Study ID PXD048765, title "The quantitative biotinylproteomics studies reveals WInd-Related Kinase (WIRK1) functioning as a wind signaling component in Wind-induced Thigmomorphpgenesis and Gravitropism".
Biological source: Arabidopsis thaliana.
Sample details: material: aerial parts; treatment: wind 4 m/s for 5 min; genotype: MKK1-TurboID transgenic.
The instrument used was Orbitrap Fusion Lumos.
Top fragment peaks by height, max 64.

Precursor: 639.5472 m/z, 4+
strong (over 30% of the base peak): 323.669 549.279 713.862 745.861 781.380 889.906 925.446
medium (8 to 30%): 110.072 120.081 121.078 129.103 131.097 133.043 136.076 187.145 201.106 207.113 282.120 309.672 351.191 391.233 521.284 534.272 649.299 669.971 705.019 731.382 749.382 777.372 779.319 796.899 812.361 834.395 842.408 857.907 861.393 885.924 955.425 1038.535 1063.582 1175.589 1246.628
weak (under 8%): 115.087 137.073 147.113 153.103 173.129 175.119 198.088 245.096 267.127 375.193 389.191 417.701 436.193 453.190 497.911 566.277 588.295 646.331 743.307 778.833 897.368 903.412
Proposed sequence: SGHPGLPMGC[Carbamidomethyl]APM[Oxidation]AHILYDEVMR
P(correct): 99%
Modifications: carbamidomethylation on C10 and oxidation on M13
Calculated mass: 2554.1589 Da
Matched intensity: 69%
Protein match: Transketolase-1, chloroplastic (TKL-1, Q8RWV0)
Protein positions: 101-123
Observed mass: 2554.160 Da
Order taken from the database: S1-H3, P4-G5, P12-M13, E20-M22
Identified fragments:
110.072	immonium H
133.043	immonium C(cam)
136.076	immonium Y
175.119	y(1)
245.096	int PM[Oxidation]
282.120	b(3)
323.669	b(7)++
389.191	b(8)++
417.701	b(9)++
436.193	b(5)
453.190	int PM[Oxidation]AH
521.284	a(6)
534.272	y(4)
549.279	b(6)
566.277	int PM[Oxidation]AHI
588.295	y(9)++
646.331	b(7)
649.299	y(5)
713.862	y(12)-CH4SO++
745.861	y(12)++
749.382	a(8)
777.372	b(8)
781.380	y(13)++
812.361	y(6)
834.395	b(9)
857.907	y(15)-CH4SO++
861.393	y(14)++
889.906	y(15)++
925.446	y(7)
955.425	y(16)++
1038.535	y(8)
1175.589	y(9)
1246.628	y(10)